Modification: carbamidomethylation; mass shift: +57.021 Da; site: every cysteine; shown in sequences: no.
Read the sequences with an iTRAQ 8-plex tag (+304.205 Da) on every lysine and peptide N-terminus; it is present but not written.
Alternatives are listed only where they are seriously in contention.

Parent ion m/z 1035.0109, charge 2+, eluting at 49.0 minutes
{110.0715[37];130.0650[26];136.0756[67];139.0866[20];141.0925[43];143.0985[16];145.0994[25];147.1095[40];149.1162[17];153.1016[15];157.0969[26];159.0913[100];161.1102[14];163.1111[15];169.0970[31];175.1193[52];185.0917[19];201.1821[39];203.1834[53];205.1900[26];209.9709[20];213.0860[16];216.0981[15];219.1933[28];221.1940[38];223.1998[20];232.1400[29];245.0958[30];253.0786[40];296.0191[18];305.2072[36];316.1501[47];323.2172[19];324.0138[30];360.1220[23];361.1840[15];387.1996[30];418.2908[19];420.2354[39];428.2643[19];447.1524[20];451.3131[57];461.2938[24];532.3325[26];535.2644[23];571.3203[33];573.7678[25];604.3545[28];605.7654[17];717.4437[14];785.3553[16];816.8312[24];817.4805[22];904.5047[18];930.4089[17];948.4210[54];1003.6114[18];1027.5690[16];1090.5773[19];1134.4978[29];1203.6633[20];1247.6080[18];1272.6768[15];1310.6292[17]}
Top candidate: GVALGDSWISPM[Oxidation]DSVNT
Probability correct: 30%
Other possibilities: GVALGDSWISP[Oxidation]MDSVNT (prob. 10%); something unlisted (prob. 60%)
What each peak is for the first candidate: 159.0913 = immonium W; 216.0981 = y2-H2O; 316.1501 = y3-NH3; 461.2938 = b2; 532.3325 = b3; 817.4805 = b6; 904.5047 = b7; 1090.5773 = b8; 1203.6633 = b9; 1272.6768 = b10-H2O

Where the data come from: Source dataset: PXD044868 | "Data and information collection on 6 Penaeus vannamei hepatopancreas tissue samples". Derived from Penaeus vannamei. Sample details: material: hepatopancreas; treatment: white spot syndrome virus infection; time: 12 h post infection. The protease here was trypsin. The instrument was Q Exactive HF.